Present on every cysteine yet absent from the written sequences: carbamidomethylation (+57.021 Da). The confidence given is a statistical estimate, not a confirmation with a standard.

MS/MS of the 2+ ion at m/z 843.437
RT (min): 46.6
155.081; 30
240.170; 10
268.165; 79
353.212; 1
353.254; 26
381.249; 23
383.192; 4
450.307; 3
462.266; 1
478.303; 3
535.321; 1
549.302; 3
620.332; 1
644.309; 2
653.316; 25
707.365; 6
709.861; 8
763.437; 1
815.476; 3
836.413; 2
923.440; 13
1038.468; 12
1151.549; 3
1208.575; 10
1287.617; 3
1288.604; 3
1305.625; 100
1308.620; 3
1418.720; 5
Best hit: PGILPGLDSESASSSIR (confidence 99%)
PTMs: none
Calculated mass: 1684.8632 Da
Cleavages seen: 12 of 16
Organism: Homo sapiens
Neutral mass: 1684.859 Da
Residues whose order the peaks leave open: P1-G2, S14-R17
Matched peaks:
y4	462.266
y5	549.302
y6	620.332
y7	707.365
y8	836.413
y9	923.440
y10	1038.468
y11	1151.549
y12	1208.575
y13	1305.625
y13²⁺	653.316
y14	1418.720
y14²⁺	709.861
b2	155.081
b3	268.165
b4	381.249
b5	478.303
b6	535.321
b8	763.437
y13-H2O	1287.617
y13-NH3	1288.604
y13-H2O²⁺	644.309
a3	240.170
a4	353.254
a5	450.307
PGLD internal	383.192

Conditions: Organism of origin: Homo sapiens. MS/MS fragmentation: HCD.